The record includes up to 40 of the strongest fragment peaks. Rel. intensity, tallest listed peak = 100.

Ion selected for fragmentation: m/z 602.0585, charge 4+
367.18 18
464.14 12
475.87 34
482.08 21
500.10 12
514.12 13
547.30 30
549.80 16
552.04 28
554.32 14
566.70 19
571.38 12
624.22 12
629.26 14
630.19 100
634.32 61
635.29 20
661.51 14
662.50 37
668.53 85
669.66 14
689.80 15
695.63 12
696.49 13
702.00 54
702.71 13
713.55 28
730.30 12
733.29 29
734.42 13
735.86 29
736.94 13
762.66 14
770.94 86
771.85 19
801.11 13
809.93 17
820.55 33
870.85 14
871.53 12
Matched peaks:
mz,ion
634.32,y6
733.29,y7
770.94,y14(2+)
820.55,y15(2+)
547.30,y15(3+)
870.85,y16(2+)
630.19,y17(3+)
668.53,y18(3+)
702.00,y19(3+)
500.10,b5-H2O
635.29,y6 M+1
734.42,y7 M+1
Match: EATTDFTVDSR(+10.01)PLTQVGGDHIK(+8.01)
Est. probability: 99%
Other contenders: n/a
Elemental formula: C90[13C]12H163N23[15N]6O37 | Calculated mass: 2404.1989 Da | Precursor mass error: +2.5 ppm | Explained intensity: 52% | Protein: Filamin-B (FLNB, O75369) | Residues: 1246-1267 | Measured neutral mass: 2404.205 Da | Order not shown by the fragments: E1-T3, D9-Q15, G17-K22

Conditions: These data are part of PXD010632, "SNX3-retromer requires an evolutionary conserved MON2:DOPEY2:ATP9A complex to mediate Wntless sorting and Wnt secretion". The sample under study is from Homo sapiens. Sample details: strain: RPE-1; material: cell lysate; extract: GFP nanotrap immunoprecipitation; silac channels: GFP (light), GFP-SNX3 (medium), GFP-SNX12 (heavy). Protein cleavage by trypsin. The measurements used LTQ Orbitrap Velos as the mass spectrometer and CID for fragmentation. MS2 resolution: low (0.5 m/z tolerance).